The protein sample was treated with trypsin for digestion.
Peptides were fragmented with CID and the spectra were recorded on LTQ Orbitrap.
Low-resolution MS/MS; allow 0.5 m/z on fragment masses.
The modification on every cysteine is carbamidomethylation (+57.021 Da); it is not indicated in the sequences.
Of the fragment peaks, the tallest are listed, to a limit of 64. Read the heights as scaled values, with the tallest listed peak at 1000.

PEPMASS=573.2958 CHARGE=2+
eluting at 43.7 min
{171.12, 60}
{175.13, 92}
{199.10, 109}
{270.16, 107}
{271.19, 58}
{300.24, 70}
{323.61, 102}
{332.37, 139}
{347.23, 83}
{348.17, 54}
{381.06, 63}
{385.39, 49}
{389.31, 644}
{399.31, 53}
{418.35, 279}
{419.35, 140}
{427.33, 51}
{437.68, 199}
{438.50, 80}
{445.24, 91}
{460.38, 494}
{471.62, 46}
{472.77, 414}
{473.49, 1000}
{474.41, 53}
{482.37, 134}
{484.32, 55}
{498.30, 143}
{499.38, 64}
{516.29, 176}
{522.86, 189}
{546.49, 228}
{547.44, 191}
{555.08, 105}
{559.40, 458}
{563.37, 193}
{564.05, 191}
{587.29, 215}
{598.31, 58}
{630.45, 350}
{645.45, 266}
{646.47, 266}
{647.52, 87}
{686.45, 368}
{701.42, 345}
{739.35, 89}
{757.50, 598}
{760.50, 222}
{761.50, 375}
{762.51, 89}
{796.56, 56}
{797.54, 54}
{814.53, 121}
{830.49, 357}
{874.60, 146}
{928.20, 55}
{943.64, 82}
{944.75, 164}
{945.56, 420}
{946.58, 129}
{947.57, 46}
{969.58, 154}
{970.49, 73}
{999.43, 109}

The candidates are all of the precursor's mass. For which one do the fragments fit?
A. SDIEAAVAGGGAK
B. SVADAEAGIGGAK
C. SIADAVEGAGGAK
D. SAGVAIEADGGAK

Chosen: A (SDIEAAVAGGGAK).

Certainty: 99%
Peak assignments: y5 = 389.31, b8 = 757.50, y6 = 460.38, y7 = 559.40, b7 = 686.45, y10 = 830.49, y8 = 630.45, y9 = 701.42, b6 = 587.29, b5 = 516.29, b5-18 = 498.30, y4 = 332.37, b9 = 814.53, b12 = 999.43, a2 = 175.13, b4 = 445.24, b8-18 = 739.35, y11 = 943.64, b5-18 isotope = 499.38, b9-18 = 796.56, b4-18 = 427.33